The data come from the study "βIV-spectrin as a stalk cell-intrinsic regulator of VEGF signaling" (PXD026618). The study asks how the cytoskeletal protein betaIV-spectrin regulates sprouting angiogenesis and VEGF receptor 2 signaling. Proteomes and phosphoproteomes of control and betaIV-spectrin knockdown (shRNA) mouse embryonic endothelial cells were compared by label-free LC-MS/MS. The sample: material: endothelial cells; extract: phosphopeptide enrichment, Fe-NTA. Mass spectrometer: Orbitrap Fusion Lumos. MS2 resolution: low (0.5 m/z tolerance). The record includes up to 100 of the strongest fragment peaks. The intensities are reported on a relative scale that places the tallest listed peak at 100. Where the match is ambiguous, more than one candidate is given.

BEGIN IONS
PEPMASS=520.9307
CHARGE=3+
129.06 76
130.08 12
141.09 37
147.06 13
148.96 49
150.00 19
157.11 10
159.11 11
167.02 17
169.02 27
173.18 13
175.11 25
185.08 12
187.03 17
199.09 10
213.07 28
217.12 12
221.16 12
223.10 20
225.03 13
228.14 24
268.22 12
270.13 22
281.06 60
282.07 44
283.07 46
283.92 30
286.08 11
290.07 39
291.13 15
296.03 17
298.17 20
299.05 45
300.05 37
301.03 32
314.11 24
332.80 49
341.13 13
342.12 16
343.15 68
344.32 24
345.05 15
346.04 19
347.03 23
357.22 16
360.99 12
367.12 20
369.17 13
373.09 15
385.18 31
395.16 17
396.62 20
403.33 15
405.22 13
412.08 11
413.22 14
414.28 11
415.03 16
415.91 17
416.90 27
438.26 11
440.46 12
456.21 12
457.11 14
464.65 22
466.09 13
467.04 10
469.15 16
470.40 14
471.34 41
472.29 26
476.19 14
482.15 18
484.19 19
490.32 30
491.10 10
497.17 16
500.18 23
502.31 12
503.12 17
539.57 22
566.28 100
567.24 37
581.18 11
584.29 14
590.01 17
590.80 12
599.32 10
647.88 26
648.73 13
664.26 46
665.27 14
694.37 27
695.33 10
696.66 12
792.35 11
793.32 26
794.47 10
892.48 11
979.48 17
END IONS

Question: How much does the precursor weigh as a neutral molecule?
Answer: In daltons, 1559.770, from (m/z − 1.00728) × 3.

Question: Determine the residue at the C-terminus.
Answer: Arginine (R).

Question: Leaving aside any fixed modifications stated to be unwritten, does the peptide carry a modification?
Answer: Yes, namely phosphorylation on S12.

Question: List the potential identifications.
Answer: APDTVSVVKPGS[+79.9663]PAR - 99%

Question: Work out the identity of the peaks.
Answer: 175.11 [y(1)], 343.15 [y(3)], 567.24 [y(5)], 664.26 [y(6)], 332.80 [y(6)(2+)], 792.35 [y(7)], 396.62 [y(7)(2+)], 169.02 [b(2)], 484.19 [b(5)], 157.11 [y(1)-18], 228.14 [y(2)-18], 566.28 [y(6)-98], 892.48 [y(9)-98], 490.32 [y(10)-98(2+)], 367.12 [b(4)-18], 141.09 [a(2)], 385.18 [b(4) or b(8)(2+)], 665.27 [y(6) 13C]

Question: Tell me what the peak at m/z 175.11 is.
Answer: For m/z 175.11, the assignment is y(1): the last residue (R), charge 1+.

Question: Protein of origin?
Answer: RNA exonuclease 1 homolog (Rexo1, Q7TT28), residues 342 to 356.

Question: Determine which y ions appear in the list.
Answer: y1, y3, y5, y6 and y7.